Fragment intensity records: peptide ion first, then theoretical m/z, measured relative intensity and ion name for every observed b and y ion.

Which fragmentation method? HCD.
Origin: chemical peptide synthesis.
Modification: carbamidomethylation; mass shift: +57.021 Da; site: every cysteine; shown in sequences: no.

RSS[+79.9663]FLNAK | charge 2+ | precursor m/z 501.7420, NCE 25
147.113;699 <y1>
218.150;639 <y2>
244.140;420 <b2>
332.193;549 <y3>
393.171;80 <b6++>
411.139;160 <b3>
428.689;100 <b7++>
445.277;130 <y4>
558.207;70 <b4>
592.345;639 <y5>
671.291;619 <b5>
785.334;999 <b6>
856.371;939 <b7>

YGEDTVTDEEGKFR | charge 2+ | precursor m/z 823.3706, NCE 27
175.119;90 <y1>
221.092;180 <b2>
322.187;120 <y2>
350.135;160 <b3>
450.282;30 <y3>
465.162;290 <b4>
491.235;30 <y8++>
507.304;170 <y4>
540.770;30 <y9++>
566.209;130 <b5>
591.293;150 <y10++>
636.346;120 <y5>
648.807;200 <y11++>
665.278;100 <b6>
713.328;210 <y12++>
741.839;330 <y13++>
765.389;250 <y6>
880.416;290 <y7>
981.464;999 <y8>
1010.395;20 <b9>
1080.532;330 <y9>
1139.438;20 <b10>
1181.580;220 <y10>
1296.607;120 <y11>
1324.554;10 <b12>
1425.649;20 <y12>
1471.622;10 <b13>
1482.671;30 <y13>

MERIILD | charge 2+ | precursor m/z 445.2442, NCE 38
134.045;180 <y1>
247.129;120 <y2>
261.090;60 <b2>
265.641;40 <b4++>
322.183;380 <b5++>
417.191;999 <b3>
530.276;729 <b4>
629.398;60 <y5>
643.360;460 <b5>
756.444;20 <b6>
758.441;100 <y6>

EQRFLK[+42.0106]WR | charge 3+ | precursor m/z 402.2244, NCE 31
175.119;310 <y1>
266.156;50 <y3++>
361.198;879 <y2>
414.210;40 <b3>
474.282;220 <y6++>
531.304;999 <y3>
538.312;180 <y7++>
561.278;40 <b4>
644.388;150 <y4>
791.456;50 <y5>

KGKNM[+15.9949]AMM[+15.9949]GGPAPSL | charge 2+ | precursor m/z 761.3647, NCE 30
132.102;20 <y1>
186.124;10 <b2>
219.134;90 <y2>
314.219;20 <b3>
316.187;999 <y3>
387.224;20 <y4>
428.262;10 <b4>
484.277;40 <y5>
519.730;60 <b10++>
541.298;10 <y6>
568.256;30 <b11++>
603.775;180 <b12++>
646.334;30 <b6>
652.301;60 <b13++>
695.817;110 <b14++>
745.355;20 <y8>
777.375;30 <b7>
924.410;30 <b8>
947.432;20 <y10>
981.431;20 <b9>
1038.453;50 <b10>
1206.543;260 <b12>

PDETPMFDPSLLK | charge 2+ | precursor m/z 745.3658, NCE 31
147.113;50 <y1>
213.087;310 <b2>
260.197;50 <y2>
342.130;280 <b3>
373.281;20 <y3>
443.177;380 <b4>
524.281;120 <y9++>
557.366;490 <y5>
671.271;20 <b6>
672.393;60 <y6>
819.461;60 <y7>
933.366;100 <b8>
950.502;70 <y8>
1047.554;999 <y9>
1148.602;140 <y10>
1277.645;70 <y11>
1392.672;100 <y12>